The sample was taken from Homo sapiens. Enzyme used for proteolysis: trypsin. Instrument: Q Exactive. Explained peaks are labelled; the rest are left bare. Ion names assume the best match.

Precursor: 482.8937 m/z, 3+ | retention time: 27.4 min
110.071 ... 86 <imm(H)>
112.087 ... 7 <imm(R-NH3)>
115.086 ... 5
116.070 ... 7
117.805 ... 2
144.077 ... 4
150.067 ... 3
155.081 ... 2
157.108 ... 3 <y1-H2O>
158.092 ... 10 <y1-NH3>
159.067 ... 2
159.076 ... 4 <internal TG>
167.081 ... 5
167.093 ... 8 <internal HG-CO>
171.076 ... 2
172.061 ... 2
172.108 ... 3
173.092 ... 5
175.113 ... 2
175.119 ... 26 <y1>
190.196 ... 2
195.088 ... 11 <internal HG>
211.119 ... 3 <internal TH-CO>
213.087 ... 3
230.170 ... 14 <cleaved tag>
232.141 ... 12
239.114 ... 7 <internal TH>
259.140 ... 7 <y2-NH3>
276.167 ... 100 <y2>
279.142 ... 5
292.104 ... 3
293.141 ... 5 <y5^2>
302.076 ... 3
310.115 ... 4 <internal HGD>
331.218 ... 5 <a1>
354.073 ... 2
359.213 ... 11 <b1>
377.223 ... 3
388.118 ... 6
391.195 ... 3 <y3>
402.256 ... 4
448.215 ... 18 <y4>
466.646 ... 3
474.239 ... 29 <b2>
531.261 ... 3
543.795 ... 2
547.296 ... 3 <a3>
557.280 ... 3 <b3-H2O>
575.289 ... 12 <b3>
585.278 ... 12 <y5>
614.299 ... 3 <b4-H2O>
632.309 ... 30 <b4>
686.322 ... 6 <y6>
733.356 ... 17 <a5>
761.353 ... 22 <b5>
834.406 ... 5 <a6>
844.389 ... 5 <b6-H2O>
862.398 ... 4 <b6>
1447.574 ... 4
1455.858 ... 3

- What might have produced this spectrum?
  (+229.16)-EDTGETHGDTR - 99%

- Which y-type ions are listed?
  y1, y2, y3, y4, y5 and y6.

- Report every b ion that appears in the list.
  b1, b2, b3, b4, b5 and b6.

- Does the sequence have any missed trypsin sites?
  Missed sites: 0.